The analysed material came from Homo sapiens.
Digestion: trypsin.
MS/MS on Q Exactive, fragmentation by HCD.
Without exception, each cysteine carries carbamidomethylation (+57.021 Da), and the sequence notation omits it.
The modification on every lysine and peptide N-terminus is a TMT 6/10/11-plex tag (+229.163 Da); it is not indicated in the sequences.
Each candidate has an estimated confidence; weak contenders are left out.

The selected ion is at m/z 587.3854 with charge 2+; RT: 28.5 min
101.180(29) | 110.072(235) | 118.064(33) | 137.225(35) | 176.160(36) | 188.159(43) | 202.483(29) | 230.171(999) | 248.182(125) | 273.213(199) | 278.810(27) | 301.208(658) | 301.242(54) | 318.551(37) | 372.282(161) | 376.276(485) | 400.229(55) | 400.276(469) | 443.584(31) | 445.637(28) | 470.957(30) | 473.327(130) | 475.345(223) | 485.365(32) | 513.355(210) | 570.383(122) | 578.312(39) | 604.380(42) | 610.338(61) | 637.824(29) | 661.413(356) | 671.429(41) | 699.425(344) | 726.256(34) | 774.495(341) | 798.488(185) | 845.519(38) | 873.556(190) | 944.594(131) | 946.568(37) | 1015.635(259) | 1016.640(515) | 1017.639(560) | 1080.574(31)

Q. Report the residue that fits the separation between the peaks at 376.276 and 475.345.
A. Here the gap is 99.069, a match for valine (V) with its residue mass of 99.068.

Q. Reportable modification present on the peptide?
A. No modification to report.

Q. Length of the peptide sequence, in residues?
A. Number of residues: 7.

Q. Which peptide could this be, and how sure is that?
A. AVLGEVK
ID confidence: very strong
Other candidates: none in contention

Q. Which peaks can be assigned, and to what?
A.
y1: 376.276
y2: 475.345
y4: 661.413
y5: 774.495
y6: 873.556
b1: 301.208
b2: 400.276
b3: 513.355
b4: 570.383
b5: 699.425
b6: 798.488
a1: 273.213
a2: 372.282
a3: 485.365
a5: 671.429
whole tag: 230.171

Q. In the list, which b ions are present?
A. b1, b2, b3, b4, b5 and b6.